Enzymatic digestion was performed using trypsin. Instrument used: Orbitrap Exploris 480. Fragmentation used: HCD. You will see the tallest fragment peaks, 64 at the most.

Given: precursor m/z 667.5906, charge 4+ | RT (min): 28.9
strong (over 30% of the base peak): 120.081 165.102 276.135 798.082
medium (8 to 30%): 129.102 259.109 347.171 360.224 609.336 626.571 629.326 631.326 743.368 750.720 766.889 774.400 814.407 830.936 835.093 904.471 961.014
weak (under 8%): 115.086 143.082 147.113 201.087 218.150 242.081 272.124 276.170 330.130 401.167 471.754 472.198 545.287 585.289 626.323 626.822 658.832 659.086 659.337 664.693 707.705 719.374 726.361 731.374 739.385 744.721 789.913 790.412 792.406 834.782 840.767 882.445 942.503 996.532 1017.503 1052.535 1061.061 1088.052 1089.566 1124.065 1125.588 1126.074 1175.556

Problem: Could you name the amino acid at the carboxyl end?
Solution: Residue: lysine (K).

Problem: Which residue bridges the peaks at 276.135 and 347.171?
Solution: The separation is 71.036, consistent with alanine (A) at residue mass 71.037.

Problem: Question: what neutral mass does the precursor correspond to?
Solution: 2666.333 Da; that is (m/z − 1.00728) times 4.

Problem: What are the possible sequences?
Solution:
#1 FQAAEEALFKAEDKFKANPGDAAAK 0.99

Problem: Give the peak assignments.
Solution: 115.086 is internal AA-CO, 120.081 is immonium F, 129.102 is y1-H2O+, 143.082 is internal AA, 147.113 is y1+, 201.087 is internal AE, 218.150 is y2+, 259.109 is b2-NH3+, 272.124 is internal AAE, 276.135 is b2+, 276.170 is internal FK, 330.130 is internal AEE, 347.171 is b3+, 360.224 is y4+, 401.167 is internal AAEE, 471.754 is y10++, 545.287 is y11++, 609.336 is y12++, 629.326 is y7+, 664.693 is y19+++, 707.705 is y20+++, 731.374 is y14++, 743.368 is y8+, 750.720 is y21+++, 766.889 is y15++, 774.400 is y22+++, 798.082 is y23+++, 814.407 is y9+, 830.936 is y16++, 840.767 is y24+++, 904.471 is y17++, 942.503 is y10+, 961.014 is y18++, 996.532 is y19++, 1052.535 is y20-NH3++, 1061.061 is y20++, 1088.052 is b20-H2O++, 1089.566 is y11+

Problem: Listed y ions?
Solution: y1, y2, y4, y7, y8, y9, y10, y11, y12, y14, y15, y16, y17, y18, y19, y20, y21, y22, y23 and y24.

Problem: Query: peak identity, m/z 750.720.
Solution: The ion at m/z 750.720 is y21+++, corresponding to the last 21 residues (EEALFKAEDKFKANPGDAAAK), charge 3+.

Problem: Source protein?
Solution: Uncharacterized protein (Amuc_0126, B2ULS6), residues 684 to 708.